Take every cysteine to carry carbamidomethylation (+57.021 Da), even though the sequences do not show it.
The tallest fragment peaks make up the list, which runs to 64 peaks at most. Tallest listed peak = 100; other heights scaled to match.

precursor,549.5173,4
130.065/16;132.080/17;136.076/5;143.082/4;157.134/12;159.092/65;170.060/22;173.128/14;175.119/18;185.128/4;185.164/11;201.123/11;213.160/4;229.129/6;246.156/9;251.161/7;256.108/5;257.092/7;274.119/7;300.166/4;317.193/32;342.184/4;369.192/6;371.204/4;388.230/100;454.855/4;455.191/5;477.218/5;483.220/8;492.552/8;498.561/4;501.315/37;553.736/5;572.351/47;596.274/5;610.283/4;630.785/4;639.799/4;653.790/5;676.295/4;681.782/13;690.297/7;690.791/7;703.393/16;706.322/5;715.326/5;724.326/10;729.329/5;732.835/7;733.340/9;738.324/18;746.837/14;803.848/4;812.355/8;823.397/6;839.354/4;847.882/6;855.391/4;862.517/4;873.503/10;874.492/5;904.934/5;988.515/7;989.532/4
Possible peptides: {"WSLVGEHNM[+15.9949]HN[+0.9840]GLMAIAAAR": "95%", "WSLVGEHN[+0.9840]M[+15.9949]HNGLMAIAAAR": "5%"}
Modified residues: oxidation on M9 and deamidation on N11
Formula: C94H147N29O28S2
Calculated mass: 2194.0412 Da
Error: -0.5 ppm
Intensity explained: 72%
From protein: UDP-N-acetylmuramate--L-alanyl-gamma-D-glutamyl-meso-2,6-diaminoheptandioate ligase (mpl, P37773)
Neutral mass: 2194.040 Da
Assigned peaks for the leading candidate: 175.119 -> y1 | 246.156 -> y2 | 317.193 -> y3 | 388.230 -> y4 | 501.315 -> y5 | 251.161 -> y5++ | 572.351 -> y6 | 703.393 -> y7 | 873.503 -> y9 | 855.391 -> y16++ | 904.934 -> y17++ | 274.119 -> b2 | 690.297 -> b12++ | 746.837 -> b13++ | 812.355 -> b14++ | 847.882 -> b15++ | 229.129 -> y2-NH3 | 300.166 -> y3-NH3 | 371.204 -> y4-NH3 | 823.397 -> y16-CH4SO++ | 256.108 -> b2-H2O | 369.192 -> b3-H2O | 681.782 -> b12-NH3++ | 738.324 -> b13-NH3++ | 803.848 -> b14-NH3++ | 839.354 -> b15-NH3++ | 143.082 -> int AA | 157.134 -> int AI-CO | 173.128 -> int SL-CO | 185.128 -> int AI | 185.164 -> int LV-CO | 201.123 -> int SL | 213.160 -> int LV | 159.092 -> W immonium

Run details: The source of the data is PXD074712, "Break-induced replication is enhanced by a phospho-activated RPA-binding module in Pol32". Species in the dataset: Escherichia coli and Saccharomyces cerevisiae. Conditions of this sample: material: recombinant Trx-Pol32 RBM (aa 248-264) fusion protein expressed in E. coli; treatment: in vitro kinase reaction with TAP-tagged Cdc7. The proteins underwent trypsin digestion. Instrument: Orbitrap Exploris 480, HCD.